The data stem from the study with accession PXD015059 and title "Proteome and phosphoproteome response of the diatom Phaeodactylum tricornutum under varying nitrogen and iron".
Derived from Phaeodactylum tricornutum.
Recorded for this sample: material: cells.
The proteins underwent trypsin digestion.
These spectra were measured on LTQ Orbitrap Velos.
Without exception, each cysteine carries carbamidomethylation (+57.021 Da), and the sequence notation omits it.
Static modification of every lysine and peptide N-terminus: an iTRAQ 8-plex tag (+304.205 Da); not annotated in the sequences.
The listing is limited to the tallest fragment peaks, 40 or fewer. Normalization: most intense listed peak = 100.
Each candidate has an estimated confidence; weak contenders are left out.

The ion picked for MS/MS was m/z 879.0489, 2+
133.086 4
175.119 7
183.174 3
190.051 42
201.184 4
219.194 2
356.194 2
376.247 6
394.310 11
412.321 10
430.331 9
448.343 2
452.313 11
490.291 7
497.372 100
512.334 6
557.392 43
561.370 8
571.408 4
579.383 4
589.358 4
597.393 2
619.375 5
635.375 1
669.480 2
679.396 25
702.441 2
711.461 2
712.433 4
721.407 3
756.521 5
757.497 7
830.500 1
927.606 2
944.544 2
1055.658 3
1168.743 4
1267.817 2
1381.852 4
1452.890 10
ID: ANVLQNLLSVILR
Probability correct: 99%
Mods: only the fixed ones
Formula: C72[13C]7H141N22[15N]O21
Theoretical neutral mass: 1756.0878 Da
Precursor mass error: -2.6 ppm
Intensity explained: 17%
Order not shown by the fragments: L7-L12
Fragment matches:
133.086 4 unassigned
175.119 7 y1
183.174 3 unassigned
190.051 42 unassigned
201.184 4 unassigned
219.194 2 unassigned
356.194 2 unassigned
376.247 6 b1
394.310 11 unassigned
412.321 10 unassigned
430.331 9 unassigned
448.343 2 unassigned
452.313 11 unassigned
490.291 7 b2
497.372 100 unassigned
512.334 6 unassigned
557.392 43 unassigned
561.370 8 a3
571.408 4 unassigned
579.383 4 unassigned
589.358 4 b3
597.393 2 unassigned
619.375 5 unassigned
635.375 1 unassigned
669.480 2 unassigned
679.396 25 unassigned
702.441 2 b4
711.461 2 unassigned
712.433 4 unassigned
721.407 3 unassigned
756.521 5 unassigned
757.497 7 unassigned
830.500 1 b5
927.606 2 y8
944.544 2 b6
1055.658 3 y9
1168.743 4 y10
1267.817 2 y11
1381.852 4 y12
1452.890 10 b11-NH3